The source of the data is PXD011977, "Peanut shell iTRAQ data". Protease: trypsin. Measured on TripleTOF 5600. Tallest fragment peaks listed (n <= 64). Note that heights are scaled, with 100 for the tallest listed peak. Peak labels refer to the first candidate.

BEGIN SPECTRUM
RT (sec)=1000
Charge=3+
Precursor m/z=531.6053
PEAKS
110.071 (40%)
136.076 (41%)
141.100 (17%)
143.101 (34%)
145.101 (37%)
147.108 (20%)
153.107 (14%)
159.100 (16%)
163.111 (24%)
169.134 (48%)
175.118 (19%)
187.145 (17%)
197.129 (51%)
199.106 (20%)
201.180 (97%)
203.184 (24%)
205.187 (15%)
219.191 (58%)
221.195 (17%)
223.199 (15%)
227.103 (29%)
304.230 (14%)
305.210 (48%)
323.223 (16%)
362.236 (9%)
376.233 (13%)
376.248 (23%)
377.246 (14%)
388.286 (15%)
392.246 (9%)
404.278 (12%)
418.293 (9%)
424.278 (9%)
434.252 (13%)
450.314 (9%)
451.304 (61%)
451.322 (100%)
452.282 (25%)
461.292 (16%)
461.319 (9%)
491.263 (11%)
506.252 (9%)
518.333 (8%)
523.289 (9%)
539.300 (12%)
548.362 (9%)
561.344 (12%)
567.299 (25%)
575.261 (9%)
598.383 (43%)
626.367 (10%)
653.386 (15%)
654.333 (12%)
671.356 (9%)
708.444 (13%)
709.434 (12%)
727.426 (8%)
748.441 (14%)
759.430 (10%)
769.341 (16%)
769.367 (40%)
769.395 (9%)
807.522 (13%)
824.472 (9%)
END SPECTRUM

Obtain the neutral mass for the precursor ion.
First m/z − 1.00728, then × 3: 1591.794 Da.

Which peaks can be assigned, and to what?
305.21 whole tag; 424.28 a1; 451.32 y1; 452.28 b1; 567.30 b2; 598.38 y2; 654.33 b3; 727.43 y3; 769.37 b4; 824.47 y4

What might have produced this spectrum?
(itraq8)-FDSDPEFK(itraq8) (confident)

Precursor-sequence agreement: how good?
The error is -25.3 ppm relative to the theoretical m/z of 531.6187.